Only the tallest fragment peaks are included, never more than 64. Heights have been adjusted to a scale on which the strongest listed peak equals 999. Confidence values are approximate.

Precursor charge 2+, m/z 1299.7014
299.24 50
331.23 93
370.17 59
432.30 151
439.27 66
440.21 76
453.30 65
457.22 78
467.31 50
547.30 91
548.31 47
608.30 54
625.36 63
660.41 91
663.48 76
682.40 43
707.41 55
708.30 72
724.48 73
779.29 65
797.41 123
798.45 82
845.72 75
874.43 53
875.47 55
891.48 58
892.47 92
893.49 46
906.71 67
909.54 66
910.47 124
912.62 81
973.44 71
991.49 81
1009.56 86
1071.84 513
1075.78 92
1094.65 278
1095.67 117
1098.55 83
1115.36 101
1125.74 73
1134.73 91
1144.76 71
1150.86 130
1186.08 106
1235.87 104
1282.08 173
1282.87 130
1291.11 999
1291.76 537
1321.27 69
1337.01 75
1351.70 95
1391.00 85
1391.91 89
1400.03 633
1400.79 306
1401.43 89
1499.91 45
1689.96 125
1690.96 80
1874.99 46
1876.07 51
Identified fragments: y3 +PSK at 331.23 | y4 +T at 432.30 | y5 +D at 547.30 | y6 +L at 660.41 | y7 +H at 797.41 | y8 +L at 910.47 | y10 +PS at 1094.65 | y12 +KE at 1351.70 | y15 +PLQ at 1689.96 | y15++ at 845.72 | y17 +GQ at 1874.99 | y20++ +PAV at 1071.84 | y21++ +S at 1115.36 | y22++ +A at 1150.86 | y23++ +A at 1186.08 | y24++ +V at 1235.87 | b3 +QVA at 299.24 | b4 +A at 370.17 | b5 +S at 457.22 | b7 +PA at 625.36 | b8 +V at 724.48 | b10 +GQ at 909.54 | b22++ at 1134.73 | b5-H2O at 439.27 | b5-NH3 at 440.21 | b7-NH3 at 608.30 | b8-NH3 at 707.41 | b10-H2O at 891.48 | b10-NH3 or y8-H2O at 892.47 | precursor-H2O++ at 1291.11 | y7 iso1 at 798.45 | y10 iso1 at 1095.67 | y15 iso1 at 1690.96 | y17 iso1 at 1876.07
Likeliest peptide: QVAASPAVGQPLQKEPSLHLDTPSK
Match confidence: 99%
Molecular formula: C114H188N32O37
Calculated mass: 2597.3813 Da
Explained intensity: 56%
Cleavages seen: 16 of 24
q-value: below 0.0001
Protein: DNA topoisomerase 2-binding protein 1 (TOPBP1, Q92547)
Order not shown by the fragments: P6-A7, G9-Q10, P11-Q13, K14-E15, P16-S17, P23-K25

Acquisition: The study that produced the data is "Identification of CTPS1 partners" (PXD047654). The analysed material came from Homo sapiens. Sample conditions: strain: HEK293T; material: cells; extract: GFP-Trap immunoprecipitate, on-bead tryptic digest. Enzyme: trypsin. The instrument in this experiment was Orbitrap Fusion; ions were fragmented by HCD. Expect fragment mass errors of up to 0.5 m/z.